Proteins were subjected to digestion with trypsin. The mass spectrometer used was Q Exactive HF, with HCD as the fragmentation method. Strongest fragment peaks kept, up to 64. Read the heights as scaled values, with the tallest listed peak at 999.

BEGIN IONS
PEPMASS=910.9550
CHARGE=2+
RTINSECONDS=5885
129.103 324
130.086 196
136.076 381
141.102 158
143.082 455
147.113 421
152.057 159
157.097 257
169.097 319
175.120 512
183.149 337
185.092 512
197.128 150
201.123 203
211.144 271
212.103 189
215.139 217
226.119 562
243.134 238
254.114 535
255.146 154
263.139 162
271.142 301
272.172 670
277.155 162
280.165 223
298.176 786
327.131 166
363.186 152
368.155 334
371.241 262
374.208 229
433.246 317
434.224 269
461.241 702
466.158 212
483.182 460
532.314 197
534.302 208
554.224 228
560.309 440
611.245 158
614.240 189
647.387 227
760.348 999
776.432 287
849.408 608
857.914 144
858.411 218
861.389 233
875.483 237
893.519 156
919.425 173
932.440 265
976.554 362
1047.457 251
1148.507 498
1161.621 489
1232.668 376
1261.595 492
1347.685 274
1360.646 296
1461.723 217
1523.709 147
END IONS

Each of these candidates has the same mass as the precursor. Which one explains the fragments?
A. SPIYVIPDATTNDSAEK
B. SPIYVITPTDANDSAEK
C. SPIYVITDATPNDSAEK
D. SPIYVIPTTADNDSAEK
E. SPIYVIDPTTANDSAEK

C (SPIYVITDATPNDSAEK). b and y ions that find a matching peak: 10 for A, 11 for B, 14 for C, 10 for D and 10 for E.

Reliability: secure
Fragment assignments: y7 at 760.35 | b3 at 298.18 | b4 at 461.24 | b2 at 185.09 | y11 at 1148.51 | y12 at 1261.60 | b5 at 560.31 | y1 at 147.11 | imm Y at 136.08 | y1-H2O at 129.10 | a4 at 433.25 | y13 at 1360.65 | y4 at 434.22 | y9 at 932.44 | a2 at 157.10 | y10 at 1047.46 | y8 at 861.39 | int(PIY) at 374.21 | b3-H2O at 280.17 | a5 at 532.31 | y1-NH3 at 130.09 | int(PNDSAE) at 614.24 | int(PND) at 327.13 | y14 at 1523.71